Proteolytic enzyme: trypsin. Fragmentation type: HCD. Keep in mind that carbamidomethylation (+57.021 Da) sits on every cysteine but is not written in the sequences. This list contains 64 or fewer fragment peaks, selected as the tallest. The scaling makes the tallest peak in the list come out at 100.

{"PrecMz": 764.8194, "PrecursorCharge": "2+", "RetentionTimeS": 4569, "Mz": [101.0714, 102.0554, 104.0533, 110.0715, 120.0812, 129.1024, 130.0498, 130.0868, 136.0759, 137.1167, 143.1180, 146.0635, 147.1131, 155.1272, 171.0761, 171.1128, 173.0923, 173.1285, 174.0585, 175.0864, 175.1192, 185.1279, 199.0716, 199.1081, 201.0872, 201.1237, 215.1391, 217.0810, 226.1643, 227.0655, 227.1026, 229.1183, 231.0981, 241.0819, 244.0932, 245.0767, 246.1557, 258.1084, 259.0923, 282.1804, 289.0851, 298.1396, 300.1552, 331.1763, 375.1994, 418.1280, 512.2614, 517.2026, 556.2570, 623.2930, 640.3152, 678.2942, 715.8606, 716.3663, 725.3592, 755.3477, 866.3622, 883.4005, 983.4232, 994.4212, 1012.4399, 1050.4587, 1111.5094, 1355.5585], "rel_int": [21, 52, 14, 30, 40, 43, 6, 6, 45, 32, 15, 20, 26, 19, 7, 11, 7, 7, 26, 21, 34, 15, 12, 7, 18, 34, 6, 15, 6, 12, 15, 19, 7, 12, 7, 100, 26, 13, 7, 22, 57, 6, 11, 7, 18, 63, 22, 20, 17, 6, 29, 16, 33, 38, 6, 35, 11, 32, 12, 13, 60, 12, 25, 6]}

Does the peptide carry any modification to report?
Reportable modification: yes; acetylation on the N-terminus.

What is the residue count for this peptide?
A total of 12 residues.

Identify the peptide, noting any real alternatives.
[+42.0106]-MDEVEQDQHEAR, high, 99%

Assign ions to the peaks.
175.1192 y1 | 246.1557 y2 | 375.1994 y3 | 512.2614 y4 | 640.3152 y5 | 755.3477 y6 | 883.4005 y7 | 1012.4399 y8 | 1111.5094 y9 | 556.2570 y9(2+) | 678.2942 y11(2+) | 174.0585 b1 | 289.0851 b2 | 418.1280 b3 | 517.2026 b4 | 623.2930 y5-NH3 | 866.3622 y7-NH3 | 994.4212 y8-H2O | 146.0635 a1 | 173.0923 internal-EA-CO | 201.0872 internal-EA | 201.1237 internal-EV-CO | 217.0810 internal-DE-CO | 227.0655 internal-DE-H2O | 229.1183 internal-EV | 244.0932 internal-QD | 245.0767 internal-DE | 258.1084 internal-EQ | 101.0714 immonium Q | 102.0554 immonium E | 104.0533 immonium M | 110.0715 immonium H

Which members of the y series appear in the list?
y1, y2, y3, y4, y5, y6, y7, y8, y9 and y11.

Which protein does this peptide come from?
Ninein (NIN, Q8N4C6), residues 1 to 12.

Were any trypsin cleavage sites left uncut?
No missed sites.

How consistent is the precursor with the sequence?
The theoretical value, m/z 764.8203, yields a relative error of -1.1 ppm.